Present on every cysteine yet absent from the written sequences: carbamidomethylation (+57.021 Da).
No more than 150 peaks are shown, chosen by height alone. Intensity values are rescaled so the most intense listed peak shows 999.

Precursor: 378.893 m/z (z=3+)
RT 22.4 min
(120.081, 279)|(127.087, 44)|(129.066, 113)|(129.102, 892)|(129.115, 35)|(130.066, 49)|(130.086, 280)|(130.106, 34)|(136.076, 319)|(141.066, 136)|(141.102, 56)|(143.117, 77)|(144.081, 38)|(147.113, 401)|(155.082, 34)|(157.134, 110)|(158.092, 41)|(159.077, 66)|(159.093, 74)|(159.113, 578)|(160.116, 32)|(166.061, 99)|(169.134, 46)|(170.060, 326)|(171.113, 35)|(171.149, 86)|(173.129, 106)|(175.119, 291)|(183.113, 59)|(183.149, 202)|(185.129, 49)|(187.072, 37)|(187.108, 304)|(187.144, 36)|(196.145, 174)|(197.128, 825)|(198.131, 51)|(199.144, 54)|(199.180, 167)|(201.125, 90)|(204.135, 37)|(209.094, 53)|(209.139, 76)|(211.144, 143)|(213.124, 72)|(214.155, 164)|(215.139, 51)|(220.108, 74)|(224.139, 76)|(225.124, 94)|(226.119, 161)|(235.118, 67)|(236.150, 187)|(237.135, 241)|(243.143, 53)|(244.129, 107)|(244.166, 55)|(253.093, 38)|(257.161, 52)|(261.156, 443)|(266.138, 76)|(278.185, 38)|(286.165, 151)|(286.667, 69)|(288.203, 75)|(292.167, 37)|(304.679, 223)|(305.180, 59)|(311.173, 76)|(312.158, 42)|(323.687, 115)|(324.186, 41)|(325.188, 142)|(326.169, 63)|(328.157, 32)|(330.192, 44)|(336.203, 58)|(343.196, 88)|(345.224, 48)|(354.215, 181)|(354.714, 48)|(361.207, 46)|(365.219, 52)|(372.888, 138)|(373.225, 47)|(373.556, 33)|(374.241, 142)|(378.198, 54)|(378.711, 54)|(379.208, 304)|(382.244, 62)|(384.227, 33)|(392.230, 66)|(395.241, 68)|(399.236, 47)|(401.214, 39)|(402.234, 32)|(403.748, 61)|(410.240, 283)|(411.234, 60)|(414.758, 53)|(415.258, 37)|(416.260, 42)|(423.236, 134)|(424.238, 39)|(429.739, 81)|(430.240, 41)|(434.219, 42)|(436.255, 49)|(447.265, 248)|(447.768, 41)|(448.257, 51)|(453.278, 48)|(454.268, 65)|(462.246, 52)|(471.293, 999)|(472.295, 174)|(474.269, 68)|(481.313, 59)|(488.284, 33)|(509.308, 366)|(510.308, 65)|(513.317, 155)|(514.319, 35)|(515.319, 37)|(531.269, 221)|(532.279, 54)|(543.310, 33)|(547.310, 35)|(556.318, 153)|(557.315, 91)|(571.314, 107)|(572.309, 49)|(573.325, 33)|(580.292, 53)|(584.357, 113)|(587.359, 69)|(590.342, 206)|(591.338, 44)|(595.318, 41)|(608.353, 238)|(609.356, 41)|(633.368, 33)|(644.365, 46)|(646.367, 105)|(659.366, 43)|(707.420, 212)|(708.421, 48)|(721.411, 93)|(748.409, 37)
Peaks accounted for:
  147.113 y1 +K
  261.156 y2 +N
  374.241 y3 +I
  471.293 y4 +P
  236.150 y4++
  608.353 y5 +H
  304.679 y5++
  707.420 y6 +V
  354.215 y6++
  403.748 y7++ +V
  447.265 y8++ +S
  129.102 y1-H2O
  130.086 y1-NH3
  243.143 y2-H2O
  244.129 y2-NH3
  454.268 y4-NH3
  224.139 b2-H2O
  225.124 b2-NH3
  311.173 b3-H2O
  312.158 b3-NH3
  410.240 b4-H2O
  509.308 b5-H2O
  646.367 b6-H2O
  323.687 b6-H2O++
  214.155 a2
  372.888 precursor-H2O+++
  325.188 internal PIN
  336.203 internal VVH
  423.236 internal SVVH
  462.246 internal HPIN
  305.180 y5++ isotope
  324.186 b6-H2O++ isotope
  354.714 y6++ isotope
  373.225 precursor-H2O+++ isotope
  373.556 precursor-H2O+++ 2nd isotope
  424.238 internal SVVH isotope
  447.768 y8++ isotope
  472.295 y4 isotope
  510.308 b5-H2O isotope
  609.356 y5 isotope
  708.421 y6 isotope
Assignment: QLSVVHPINK (99%)
Mods: none
Bonds covered: 8 of 9
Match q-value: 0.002
Precursor neutral mass: 1133.657 Da

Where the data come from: The peptides come from proteins digested with trypsin. Instrument: Q Exactive HF (fragmentation by HCD).